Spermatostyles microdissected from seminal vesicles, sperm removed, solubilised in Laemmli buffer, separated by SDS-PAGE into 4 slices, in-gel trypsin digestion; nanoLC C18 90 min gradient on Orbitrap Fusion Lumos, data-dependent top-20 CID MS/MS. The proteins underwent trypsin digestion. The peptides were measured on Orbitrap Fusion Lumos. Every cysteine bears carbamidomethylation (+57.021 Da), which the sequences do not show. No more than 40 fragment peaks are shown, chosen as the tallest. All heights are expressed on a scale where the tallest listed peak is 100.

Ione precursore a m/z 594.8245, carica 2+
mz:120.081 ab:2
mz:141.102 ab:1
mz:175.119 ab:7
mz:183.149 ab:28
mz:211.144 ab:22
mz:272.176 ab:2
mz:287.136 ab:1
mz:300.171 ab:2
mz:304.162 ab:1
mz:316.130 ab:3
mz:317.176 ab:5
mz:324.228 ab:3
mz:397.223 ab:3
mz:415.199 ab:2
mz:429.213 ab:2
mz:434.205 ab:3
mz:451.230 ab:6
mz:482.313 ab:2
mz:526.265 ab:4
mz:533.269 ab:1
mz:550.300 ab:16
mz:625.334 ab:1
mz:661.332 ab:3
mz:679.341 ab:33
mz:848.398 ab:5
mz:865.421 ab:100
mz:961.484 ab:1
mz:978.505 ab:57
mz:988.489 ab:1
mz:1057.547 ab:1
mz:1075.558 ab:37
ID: LPLWEVFER, probability 99%
Calculated mass: 1187.6339 Da
Error: +0.5 ppm
Cleavages seen: 8 of 8
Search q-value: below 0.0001
From protein: Cytosol aminopeptidase domain-containing protein (g.36720, A0A1B6EUW7)
Location: 263-271
Neutral mass: 1187.634 Da
Order not shown by the fragments: none
Peak identities: y6 (865.421); y7 (978.505); y8 (1075.558); y5 (679.341); a2 (183.149); b2 (211.144); y4 (550.300); y1 (175.119); y3 (451.230); y6-NH3 (848.398); internal PLWE (526.265); internal PLW (397.223); y3-NH3 (434.205); y5-H2O (661.332); b3 (324.228); internal WE (316.130); internal LW (300.171); internal LW-CO (272.176); internal LWE (429.213); imm. F (120.081); internal WEV (415.199); y4-NH3 (533.269); y2 (304.162); y7-NH3 (961.484); y2-NH3 (287.136); y8-H2O (1057.547); internal PLWEV (625.334)